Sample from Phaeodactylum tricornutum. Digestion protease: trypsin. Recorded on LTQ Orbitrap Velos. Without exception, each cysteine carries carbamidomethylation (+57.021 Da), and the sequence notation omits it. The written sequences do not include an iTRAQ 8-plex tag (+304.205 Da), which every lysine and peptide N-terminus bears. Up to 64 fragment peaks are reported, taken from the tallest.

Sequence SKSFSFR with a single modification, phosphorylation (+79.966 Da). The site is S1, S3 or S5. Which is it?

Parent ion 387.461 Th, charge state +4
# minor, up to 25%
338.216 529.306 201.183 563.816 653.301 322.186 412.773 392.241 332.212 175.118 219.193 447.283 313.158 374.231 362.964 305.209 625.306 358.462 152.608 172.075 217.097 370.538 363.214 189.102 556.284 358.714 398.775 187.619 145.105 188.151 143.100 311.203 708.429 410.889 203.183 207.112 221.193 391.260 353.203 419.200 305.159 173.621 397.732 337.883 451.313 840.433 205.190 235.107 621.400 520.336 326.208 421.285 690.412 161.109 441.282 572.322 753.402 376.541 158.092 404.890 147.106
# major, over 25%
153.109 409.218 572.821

Checked against b1 at 392.241 and b2 2+ at 412.773: S3 fits, no fit for S1. y3 at 409.218 and y4 at 556.284 can be matched with the modification on S3, but not with it on S5. The modification is assigned to S3: SKS[+79.9663]FSFR.

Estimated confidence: 0.99
Assignments:
175.118: y1 +R
322.186: y2 +F
409.218: y3 +S
556.284: y4 +F
392.241: b1 +S
412.773: b2 2+ +K
158.092: y1-NH3
305.159: y2-NH3
625.306: y5-H3PO4
313.158: y5-H3PO4 2+
529.306: y6-H3PO4 2+
447.283: b3-H3PO4 2+
362.964: precursor-H3PO4 4+
305.209: whole tag
363.214: precursor-H3PO4 4+ isotope